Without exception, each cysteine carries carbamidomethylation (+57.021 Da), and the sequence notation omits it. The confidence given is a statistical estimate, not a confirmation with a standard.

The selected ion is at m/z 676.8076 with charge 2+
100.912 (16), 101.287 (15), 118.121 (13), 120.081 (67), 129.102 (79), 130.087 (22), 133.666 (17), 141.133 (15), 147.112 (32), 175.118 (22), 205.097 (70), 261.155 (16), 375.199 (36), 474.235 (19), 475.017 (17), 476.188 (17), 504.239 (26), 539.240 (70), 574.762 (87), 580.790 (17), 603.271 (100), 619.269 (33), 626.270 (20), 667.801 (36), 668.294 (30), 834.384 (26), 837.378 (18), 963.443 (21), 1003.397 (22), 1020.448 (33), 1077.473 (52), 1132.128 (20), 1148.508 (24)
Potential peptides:
- FGAGGESKDEGGNK [almost certain, 99%]
Modified residues: none
Calculated monoisotopic mass: 1351.6004 Da
Intensity explained: 78%
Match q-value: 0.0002
Neutral mass: 1351.601 Da
Stretches of unproven order: S7-K8
Identified fragments:
y1	147.112
y2	261.155
y4	375.199
y5	504.239
y6	619.269
y8	834.384
y9	963.443
y10	1020.448
y11	1077.473
y11++	539.240
y12	1148.508
y12++	574.762
y13++	603.271
b2	205.097
y1-H2O	129.102
y1-NH3	130.087
parent-H2O++	667.801
parent-NH3++	668.294
immonium F	120.081

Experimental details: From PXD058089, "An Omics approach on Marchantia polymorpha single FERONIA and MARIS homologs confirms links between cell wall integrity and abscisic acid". Origin (species): Marchantia polymorpha. Experimental condition: run type: fraction series; material: thallus with rhizoids; pooled conditions: Tak-1, Tak-2, Mpfer-1, Mpmri-1; extract: strong cation exchange fractionation; fraction: SCX fraction 7. Peptides were produced with trypsin as the protease. Data were collected with HCD fragmentation on Q Exactive Plus.